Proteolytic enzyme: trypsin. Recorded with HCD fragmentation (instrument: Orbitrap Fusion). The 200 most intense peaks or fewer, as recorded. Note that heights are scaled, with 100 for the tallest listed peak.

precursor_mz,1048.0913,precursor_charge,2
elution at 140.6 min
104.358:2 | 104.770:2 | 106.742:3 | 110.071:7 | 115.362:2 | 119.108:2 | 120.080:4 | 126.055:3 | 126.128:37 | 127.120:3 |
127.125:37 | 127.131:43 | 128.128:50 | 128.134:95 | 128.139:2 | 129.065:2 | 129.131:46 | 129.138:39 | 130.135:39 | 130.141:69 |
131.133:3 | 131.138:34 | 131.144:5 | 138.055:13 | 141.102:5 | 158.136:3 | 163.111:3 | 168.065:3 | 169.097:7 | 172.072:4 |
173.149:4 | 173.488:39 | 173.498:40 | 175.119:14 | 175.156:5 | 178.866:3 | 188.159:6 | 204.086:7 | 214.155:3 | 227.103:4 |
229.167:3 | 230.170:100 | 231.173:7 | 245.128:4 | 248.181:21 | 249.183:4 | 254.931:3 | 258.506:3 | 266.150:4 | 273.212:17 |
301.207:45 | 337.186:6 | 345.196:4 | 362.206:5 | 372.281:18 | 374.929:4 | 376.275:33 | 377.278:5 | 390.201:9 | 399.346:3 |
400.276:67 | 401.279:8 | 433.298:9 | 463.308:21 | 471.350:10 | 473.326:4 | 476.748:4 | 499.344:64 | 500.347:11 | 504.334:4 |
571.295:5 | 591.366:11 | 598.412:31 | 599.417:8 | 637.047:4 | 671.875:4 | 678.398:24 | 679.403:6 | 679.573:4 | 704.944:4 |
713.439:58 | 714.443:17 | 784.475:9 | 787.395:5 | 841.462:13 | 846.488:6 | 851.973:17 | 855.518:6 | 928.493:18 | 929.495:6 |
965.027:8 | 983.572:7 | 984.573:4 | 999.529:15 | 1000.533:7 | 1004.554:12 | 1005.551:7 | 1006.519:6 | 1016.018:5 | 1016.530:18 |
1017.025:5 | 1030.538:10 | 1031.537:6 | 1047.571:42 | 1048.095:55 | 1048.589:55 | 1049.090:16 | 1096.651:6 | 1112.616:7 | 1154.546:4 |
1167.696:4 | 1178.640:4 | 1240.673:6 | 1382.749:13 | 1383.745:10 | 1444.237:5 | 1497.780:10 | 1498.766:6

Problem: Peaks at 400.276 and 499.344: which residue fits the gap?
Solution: The separation is 99.068, consistent with valine (V) at residue mass 99.068.

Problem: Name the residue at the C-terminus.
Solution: That is lysine (K).

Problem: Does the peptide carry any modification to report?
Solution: Modified: yes (a TMT 6/10/11-plex tag on the N-terminus, deamidation on N5 and a TMT 6/10/11-plex tag on K16).

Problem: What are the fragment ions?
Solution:
376.28: y1 +K[TMT6plex]
463.31: y2 +S
591.37: y3 +Q
678.40: y4 +S
841.46: y5 +Y
928.49: y6 +S
999.53: y7 +A
1112.62: y8 +L
1240.67: y9 +Q
1382.75: y11 +AA
1497.78: y12 +N[Deamidated]
301.21: b1 +[TMT6plex]-A
400.28: b2 +V
499.34: b3 +V
598.41: b4 +V
713.44: b5 +N[Deamidated]
784.48: b6 +A
855.52: b7 +A
983.57: b8 +Q
1096.65: b9 +L
1167.70: b10 +A
273.21: a1
372.28: a2
471.35: a3
1048.10: p++
230.17: tag ion
126.13: tag reporter
127.12: tag reporter
127.13: tag reporter
127.13: tag reporter
128.13: tag reporter
128.13: tag reporter
128.14: tag reporter
129.13: tag reporter
129.14: tag reporter
130.14: tag reporter
130.14: tag reporter
131.13: tag reporter
131.14: tag reporter
131.14: tag reporter
231.17: tag ion isotope
377.28: y1 isotope
401.28: b2 isotope
500.35: b3 isotope
599.42: b4 isotope
679.40: y4 isotope
714.44: b5 isotope
929.50: y6 isotope
984.57: b8 isotope
1000.53: y7 isotope
1048.59: p++ isotope
1049.09: p++ 2nd isotope
1383.75: y11 isotope

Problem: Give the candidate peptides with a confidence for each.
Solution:
1. [TMT6plex]-AVVVN[Deamidated]AAQLASYSQSK[TMT6plex] - 0.99

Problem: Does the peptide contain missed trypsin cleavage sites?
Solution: None present.

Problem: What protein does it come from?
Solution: Mitochondrial 2-oxoglutarate/malate carrier protein (SLC25A11, F1RFX9), residues 210 to 225; it is shared, with other genes numbering 2.

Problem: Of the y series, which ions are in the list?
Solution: y1, y2, y3, y4, y5, y6, y7, y8, y9, y11 and y12.

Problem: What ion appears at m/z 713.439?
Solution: m/z 713.439 = b5; the first 5 residues (AVVVN), charge 1+.